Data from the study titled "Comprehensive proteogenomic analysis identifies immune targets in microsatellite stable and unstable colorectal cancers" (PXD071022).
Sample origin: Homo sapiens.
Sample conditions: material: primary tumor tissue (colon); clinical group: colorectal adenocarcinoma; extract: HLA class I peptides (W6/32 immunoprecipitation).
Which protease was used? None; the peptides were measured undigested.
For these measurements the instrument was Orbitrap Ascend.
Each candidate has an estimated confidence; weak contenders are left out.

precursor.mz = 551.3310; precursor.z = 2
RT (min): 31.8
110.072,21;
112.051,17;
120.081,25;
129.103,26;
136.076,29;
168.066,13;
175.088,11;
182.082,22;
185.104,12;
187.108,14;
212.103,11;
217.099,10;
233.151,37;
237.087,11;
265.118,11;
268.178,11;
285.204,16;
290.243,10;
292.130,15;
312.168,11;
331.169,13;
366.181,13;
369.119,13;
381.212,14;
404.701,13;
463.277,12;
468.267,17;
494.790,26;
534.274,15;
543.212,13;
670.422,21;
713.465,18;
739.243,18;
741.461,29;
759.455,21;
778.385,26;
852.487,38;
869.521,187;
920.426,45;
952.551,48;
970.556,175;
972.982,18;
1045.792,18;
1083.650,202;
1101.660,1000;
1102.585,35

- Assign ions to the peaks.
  {"y2": 233.151, "b2": 285.204, "b5": 670.422, "b6": 741.461, "b7": 869.521, "b8": 970.556, "b2-NH3": 268.178, "b7-NH3": 852.487, "b8-H2O": 952.551, "a6": 713.465, "precursor": 1101.660}

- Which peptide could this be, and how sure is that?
  KRKWAAQTI [99%]

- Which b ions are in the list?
  b2, b5, b6, b7 and b8.

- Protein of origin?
  Unconventional myosin-Ic (MYO1C, O00159), residues 779 to 787.

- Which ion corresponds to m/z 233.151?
  The ion y2 accounts for m/z 233.151: the last 2 residues (TI), charge 1+.

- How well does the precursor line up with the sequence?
  From the calculated m/z, 551.3300, an error of +1.8 ppm follows.